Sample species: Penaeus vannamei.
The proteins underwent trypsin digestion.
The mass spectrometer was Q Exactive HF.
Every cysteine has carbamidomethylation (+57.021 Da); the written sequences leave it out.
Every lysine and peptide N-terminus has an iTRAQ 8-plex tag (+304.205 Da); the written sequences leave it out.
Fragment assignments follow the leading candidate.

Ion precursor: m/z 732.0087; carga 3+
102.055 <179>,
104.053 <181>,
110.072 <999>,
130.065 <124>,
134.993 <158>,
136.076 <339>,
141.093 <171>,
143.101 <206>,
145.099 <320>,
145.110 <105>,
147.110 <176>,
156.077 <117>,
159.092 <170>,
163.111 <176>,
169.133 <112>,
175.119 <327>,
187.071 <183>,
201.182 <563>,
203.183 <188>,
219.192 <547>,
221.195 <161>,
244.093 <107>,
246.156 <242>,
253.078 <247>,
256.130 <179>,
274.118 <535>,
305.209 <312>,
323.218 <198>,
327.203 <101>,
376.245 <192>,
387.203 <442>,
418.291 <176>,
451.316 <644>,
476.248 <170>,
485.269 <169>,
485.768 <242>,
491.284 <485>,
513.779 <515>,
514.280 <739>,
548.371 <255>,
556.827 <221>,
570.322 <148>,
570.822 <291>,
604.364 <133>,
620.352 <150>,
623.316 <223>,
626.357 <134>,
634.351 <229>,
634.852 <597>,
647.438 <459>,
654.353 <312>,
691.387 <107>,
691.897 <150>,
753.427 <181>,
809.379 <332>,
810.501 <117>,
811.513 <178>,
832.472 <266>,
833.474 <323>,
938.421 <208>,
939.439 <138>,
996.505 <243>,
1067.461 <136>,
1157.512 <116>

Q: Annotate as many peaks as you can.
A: 175.119 y1 +R; 246.156 y2 +A; 476.248 y4 +TE; 623.316 y5 +F; 809.379 y7 +GE; 938.421 y8 +E; 1067.461 y9 +E; 491.284 b1 +W; 654.353 b2 +Y; 753.427 b3 +V; 996.505 b6 +GEG; 626.357 a2; 244.093 internal-GEG; 102.055 Imm-E; 104.053 Imm-M; 136.076 Imm-Y; 159.092 Imm-W

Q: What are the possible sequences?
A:
#1 WYVGEGMEEGEFTEAR - very strong, 99%

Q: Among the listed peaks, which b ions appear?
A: b1, b2, b3 and b6.

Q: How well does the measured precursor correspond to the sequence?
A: Calc. m/z 732.0070, error +2.3 ppm.